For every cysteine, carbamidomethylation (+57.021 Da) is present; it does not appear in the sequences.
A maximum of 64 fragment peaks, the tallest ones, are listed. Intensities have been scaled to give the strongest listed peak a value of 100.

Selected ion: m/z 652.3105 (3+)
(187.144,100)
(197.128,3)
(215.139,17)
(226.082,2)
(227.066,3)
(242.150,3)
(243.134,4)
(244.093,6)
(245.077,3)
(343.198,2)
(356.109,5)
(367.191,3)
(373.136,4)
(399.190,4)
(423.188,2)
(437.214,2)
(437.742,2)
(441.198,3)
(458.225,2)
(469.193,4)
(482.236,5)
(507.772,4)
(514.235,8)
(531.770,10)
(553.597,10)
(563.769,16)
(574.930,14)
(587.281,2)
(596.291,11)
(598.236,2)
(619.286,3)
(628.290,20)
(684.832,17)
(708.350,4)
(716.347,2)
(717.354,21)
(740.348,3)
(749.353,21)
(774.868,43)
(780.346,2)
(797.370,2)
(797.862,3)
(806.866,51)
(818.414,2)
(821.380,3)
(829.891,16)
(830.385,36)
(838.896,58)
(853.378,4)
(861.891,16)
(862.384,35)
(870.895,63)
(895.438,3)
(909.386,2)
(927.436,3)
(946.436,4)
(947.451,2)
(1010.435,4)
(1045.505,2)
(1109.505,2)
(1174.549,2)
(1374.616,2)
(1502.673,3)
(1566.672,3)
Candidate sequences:
1) TLQDELEVTEGM[Oxidation]RFDR [99%]
Modified residues: oxidation on M12
Formula: C81H131N23O31S
Monoisotopic mass: 1953.9102 Da
Precursor error: -0.3 ppm
Explained intensity: 81%
Cleavages seen: 11 of 15
Protein's organism: Chaetomium thermophilum
Precursor neutral mass: 1953.910 Da
Annotated peaks:
(187.144,100) = a2
(197.128,3) = b2-H2O
(215.139,17) = b2
(226.082,2) = ?
(227.066,3) = internal-DE-H2O
(242.150,3) = internal-LQ
(243.134,4) = internal-EL
(244.093,6) = internal-QD
(245.077,3) = internal-DE
(343.198,2) = b3
(356.109,5) = ?
(367.191,3) = y6-CH4SO^2+
(373.136,4) = internal-QDE
(399.190,4) = y6^2+
(423.188,2) = ?
(437.214,2) = y3
(437.742,2) = ?
(441.198,3) = b4-NH3
(458.225,2) = b4
(469.193,4) = ?
(482.236,5) = y8-CH4SO^2+
(507.772,4) = ?
(514.235,8) = y8^2+
(531.770,10) = y9-CH4SO^2+
(553.597,10) = ?
(563.769,16) = y9^2+
(574.930,14) = ?
(587.281,2) = ?
(596.291,11) = y10-CH4SO^2+
(598.236,2) = ?
(619.286,3) = y10-H2O^2+
(628.290,20) = y10^2+
(684.832,17) = y11^2+
(708.350,4) = ?
(716.347,2) = ?
(717.354,21) = y12-CH4SO^2+
(740.348,3) = y5
(749.353,21) = y12^2+
(774.868,43) = y13-CH4SO^2+
(780.346,2) = y6-NH3
(797.370,2) = y6
(797.862,3) = y13-H2O^2+
(806.866,51) = y13^2+
(818.414,2) = ?
(821.380,3) = ?
(829.891,16) = ?
(830.385,36) = ?
(838.896,58) = y14-CH4SO^2+
(853.378,4) = ?
(861.891,16) = y14-H2O^2+
(862.384,35) = y14-NH3^2+
(870.895,63) = y14^2+
(895.438,3) = y15-CH4SO^2+
(909.386,2) = y7-NH3
(927.436,3) = y15^2+
(946.436,4) = ?
(947.451,2) = ?
(1010.435,4) = y8-NH3
(1045.505,2) = ?
(1109.505,2) = y9-NH3
(1174.549,2) = ?
(1374.616,2) = ?
(1502.673,3) = ?
(1566.672,3) = ?

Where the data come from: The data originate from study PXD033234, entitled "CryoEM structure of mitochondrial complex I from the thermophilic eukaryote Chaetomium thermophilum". Origin (species): Thermochaetoides thermophila. Conditions of this sample: material: purified mitochondrial complex I. Protease for the digest: trypsin. The instrument was Orbitrap Fusion Lumos, and the fragmentation method was HCD.